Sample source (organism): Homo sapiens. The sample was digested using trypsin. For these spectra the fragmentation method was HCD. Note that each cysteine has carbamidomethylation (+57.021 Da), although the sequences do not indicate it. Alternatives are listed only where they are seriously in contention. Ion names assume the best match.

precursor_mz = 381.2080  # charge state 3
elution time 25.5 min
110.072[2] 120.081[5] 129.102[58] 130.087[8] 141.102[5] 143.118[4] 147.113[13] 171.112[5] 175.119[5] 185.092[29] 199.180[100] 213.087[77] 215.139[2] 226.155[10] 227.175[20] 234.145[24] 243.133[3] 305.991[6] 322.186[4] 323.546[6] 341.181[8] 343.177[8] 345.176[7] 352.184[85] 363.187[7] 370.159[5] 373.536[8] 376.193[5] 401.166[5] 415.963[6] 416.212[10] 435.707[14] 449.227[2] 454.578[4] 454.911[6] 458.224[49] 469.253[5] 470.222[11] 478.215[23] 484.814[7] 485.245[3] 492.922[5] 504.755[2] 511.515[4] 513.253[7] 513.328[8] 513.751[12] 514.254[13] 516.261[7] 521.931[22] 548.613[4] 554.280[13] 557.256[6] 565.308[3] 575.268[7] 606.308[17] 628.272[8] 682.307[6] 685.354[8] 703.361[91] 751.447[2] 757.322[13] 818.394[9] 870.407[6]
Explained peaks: [(147.113, "y1 +K"), (234.145, "y2 +S"), (363.187, "y3 +E"), (478.215, "y4 +N[Deamidated]"), (606.308, "y5 +K"), (703.361, "y6 +P"), (352.184, "y6^2+"), (818.394, "y7 +D"), (458.224, "y8^2+ +P"), (227.175, "b2 +LI"), (129.102, "y1-H2O"), (130.087, "y1-NH3"), (345.176, "y3-H2O"), (685.354, "y6-H2O"), (343.177, "y6-H2O^2+"), (199.180, "a2"), (185.092, "internal PD-CO"), (213.087, "internal PD"), (226.155, "internal PK"), (341.181, "internal DPK"), (470.222, "internal PKN[Deamidated]E"), (557.256, "internal PKN[Deamidated]ES"), (682.307, "internal PDPKN[Deamidated]E")]
Match: LIPDPKN[Deamidated]ESK [0.99]
PTMs: deamidation on N7
Calculated mass: 1140.6027 Da
Error: -0.4 ppm
Share of listed intensity explained: 72%
Cleavages seen: 8 of 9
Organism: Homo sapiens
Neutral mass: 1140.602 Da
Order taken from the database: none